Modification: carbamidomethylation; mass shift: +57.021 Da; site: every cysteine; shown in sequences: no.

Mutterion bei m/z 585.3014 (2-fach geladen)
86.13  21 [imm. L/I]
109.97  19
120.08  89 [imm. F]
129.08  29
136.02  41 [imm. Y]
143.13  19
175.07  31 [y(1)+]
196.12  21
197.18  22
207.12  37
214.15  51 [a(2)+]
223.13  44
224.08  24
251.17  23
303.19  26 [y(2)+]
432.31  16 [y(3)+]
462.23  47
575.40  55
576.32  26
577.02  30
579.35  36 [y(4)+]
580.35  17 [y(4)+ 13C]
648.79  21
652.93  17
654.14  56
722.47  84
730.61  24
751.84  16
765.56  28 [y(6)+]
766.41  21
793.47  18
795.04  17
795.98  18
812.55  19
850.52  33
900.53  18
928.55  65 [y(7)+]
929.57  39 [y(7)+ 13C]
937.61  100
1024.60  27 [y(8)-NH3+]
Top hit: QIYSVFEQR
Posterior probability: 99%
Mods: none
Formula: C53H80N14O16
Calculated mass: 1168.5877 Da
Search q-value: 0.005
From protein: Guanylate-binding protein, N-terminal domain-containing protein (TGME49_304990, A0A125YQM6)
Location: 899-907
Organism: Toxoplasma gondii
Neutral mass: 1168.588 Da
Residues whose order the peaks leave open: Q1-I2, S4-V5

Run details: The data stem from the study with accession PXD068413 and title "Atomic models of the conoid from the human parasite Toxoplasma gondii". organism=Toxoplasma gondii. Digestion of the proteins employed trypsin. Measurements were performed with Orbitrap Eclipse as the instrument. Fragment m/z values are accurate only to about 0.5.